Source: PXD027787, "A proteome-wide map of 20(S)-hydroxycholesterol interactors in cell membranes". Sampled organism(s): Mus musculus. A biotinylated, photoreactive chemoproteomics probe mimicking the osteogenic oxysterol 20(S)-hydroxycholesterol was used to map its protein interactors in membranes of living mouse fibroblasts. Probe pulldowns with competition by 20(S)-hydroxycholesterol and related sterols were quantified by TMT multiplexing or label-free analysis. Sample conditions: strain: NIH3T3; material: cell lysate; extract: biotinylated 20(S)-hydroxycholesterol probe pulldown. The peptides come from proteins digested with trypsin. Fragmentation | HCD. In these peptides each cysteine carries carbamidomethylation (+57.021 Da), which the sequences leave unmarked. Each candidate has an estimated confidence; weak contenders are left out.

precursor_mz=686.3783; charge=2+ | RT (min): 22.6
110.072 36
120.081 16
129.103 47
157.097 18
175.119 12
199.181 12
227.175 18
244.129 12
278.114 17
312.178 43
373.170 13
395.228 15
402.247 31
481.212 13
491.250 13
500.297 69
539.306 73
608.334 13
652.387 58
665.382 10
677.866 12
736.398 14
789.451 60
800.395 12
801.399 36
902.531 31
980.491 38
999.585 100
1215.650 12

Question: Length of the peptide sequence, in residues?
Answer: 11 residues long.

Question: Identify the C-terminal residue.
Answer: Arginine (R)

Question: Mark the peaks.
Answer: 175.119 is y1, 402.247 is y3, 539.306 is y4, 652.387 is y5, 789.451 is y6, 395.228 is y6^2, 902.531 is y7, 999.585 is y8, 500.297 is y8^2, 1215.650 is y10, 608.334 is y10^2, 157.097 is b1, 244.129 is b2, 373.170 is b3, 129.103 is a1, 677.866 is precursor-17^2, 110.072 is immonium H

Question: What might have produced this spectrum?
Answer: [+43.0058]-ISEPLHIHQVR 90%

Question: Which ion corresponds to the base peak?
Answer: m/z 999.585 is labelled y8, which refers to the last 8 residues (PLHIHQVR), charge 1+.

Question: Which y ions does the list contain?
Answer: y1, y3, y4, y5, y6, y7, y8 and y10.

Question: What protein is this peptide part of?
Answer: Acyl-coenzyme A thioesterase 9, mitochondrial (Acot9, Q9R0X4), residues 30 to 40.